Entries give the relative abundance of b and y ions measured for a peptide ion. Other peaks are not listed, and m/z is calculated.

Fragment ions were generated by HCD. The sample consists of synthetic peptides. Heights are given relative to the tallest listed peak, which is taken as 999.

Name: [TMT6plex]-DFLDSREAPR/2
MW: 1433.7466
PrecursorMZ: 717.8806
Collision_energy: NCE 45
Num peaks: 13
175.119 849 y1
272.172 290 y2
343.209 460 y3
345.197 999 b1
358.196 220 y6^2
472.251 270 y4
482.258 80 b6^2
492.266 490 b2
545.786 90 y9^2
605.350 240 b3
715.385 120 y6
720.377 919 b4
807.409 130 b5

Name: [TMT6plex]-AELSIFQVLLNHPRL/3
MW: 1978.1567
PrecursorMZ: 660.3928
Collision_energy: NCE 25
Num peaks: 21
318.682 50 y5^2
375.224 100 y6^2
385.256 649 y3
431.767 200 y7^2
481.301 100 y8^2
522.315 300 y4
543.334 50 b3
545.330 100 y9^2
618.864 100 y10^2
630.366 350 b4
636.358 599 y5
743.450 999 b5
749.442 649 y6
797.961 200 b12^2
862.526 599 y7
890.518 350 b6
961.594 300 y8
1018.577 300 b7
1089.653 150 y9
1117.646 100 b8
1230.729 50 b9

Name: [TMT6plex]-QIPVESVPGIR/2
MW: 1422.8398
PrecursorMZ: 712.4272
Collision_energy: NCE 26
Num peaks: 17
175.119 110 y1
358.229 450 b1
442.277 110 y4
471.313 769 b2
533.816 20 y10^2
541.346 20 y5
628.378 170 y6
667.434 30 b4
757.420 40 y7
796.477 140 b5
856.489 20 y8
883.509 60 b6
953.541 999 y9
982.577 220 b7
1066.625 230 y10
1136.651 20 b9
1249.735 70 b10

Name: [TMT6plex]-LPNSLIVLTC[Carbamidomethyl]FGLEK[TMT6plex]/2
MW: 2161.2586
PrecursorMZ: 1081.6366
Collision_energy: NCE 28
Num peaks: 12
343.254 999 b1
376.276 272 y1
505.318 91 y2
675.424 182 y4
754.466 182 b5
867.550 182 b6
910.513 182 y14^2
966.619 182 b7
982.523 91 y6
1079.703 91 b8
1196.655 182 y8
1295.723 91 y9

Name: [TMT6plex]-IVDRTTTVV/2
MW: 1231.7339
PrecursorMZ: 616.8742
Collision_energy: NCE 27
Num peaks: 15
118.086 20 y1
217.155 60 y2
318.202 20 y3
343.254 200 b1
357.229 90 b4^2
407.753 90 b5^2
442.323 40 b2
458.277 60 b6^2
508.801 190 b7^2
557.350 330 b3
558.335 999 b8^2
676.399 300 y6
791.426 30 y7
890.494 120 y8
1016.594 20 b7

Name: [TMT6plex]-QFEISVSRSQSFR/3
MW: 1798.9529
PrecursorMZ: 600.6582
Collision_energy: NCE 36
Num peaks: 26
120.081 342 imm F
175.119 985 y1
322.187 55 y2
358.229 342 b1
390.709 27 y6^2
409.219 110 y3
434.225 41 y7^2
483.759 41 y8^2
505.297 301 b2
527.275 68 y9^2
537.278 82 y4
583.817 561 y10^2
588.832 123 b8^2
624.310 383 y5
632.348 27 b9^2
634.340 999 b3
648.339 110 y11^2
696.378 137 b10^2
721.873 356 y12^2
739.894 301 b11^2
747.424 329 b4
813.428 438 b12^2
834.456 356 b5
867.443 27 y7
933.524 82 b6
1053.544 27 y9

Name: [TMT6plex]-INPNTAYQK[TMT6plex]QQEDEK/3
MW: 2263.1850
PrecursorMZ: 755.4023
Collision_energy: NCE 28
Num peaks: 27
147.113 223 y1
276.155 606 y2
343.254 170 b1
391.182 202 y3
457.297 276 b2
520.225 117 y4
567.304 96 y7^2
631.333 85 y8^2
648.284 96 y5
668.393 74 b4
712.865 181 y9^2
744.932 584 b9^2
748.383 64 y10^2
769.441 128 b5
776.342 96 y6
798.907 42 y11^2
808.962 298 b10^2
840.478 266 b6
872.991 255 b11^2
904.455 170 y13^2
937.512 255 b12^2
961.476 149 y14^2
995.026 999 b13^2
1003.541 53 b7
1059.547 287 b14^2
1131.600 53 b8
1133.600 85 y7

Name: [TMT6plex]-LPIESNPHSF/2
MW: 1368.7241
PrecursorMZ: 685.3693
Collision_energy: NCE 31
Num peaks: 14
343.254 300 b1
390.177 80 y3
440.307 20 b2
487.230 160 y4
553.391 140 b3
559.314 200 b8^2
602.830 240 b9^2
682.434 210 b4
688.305 30 y6
769.466 180 b5
817.348 10 y7
883.509 999 b6
980.561 40 b7
1027.484 130 y9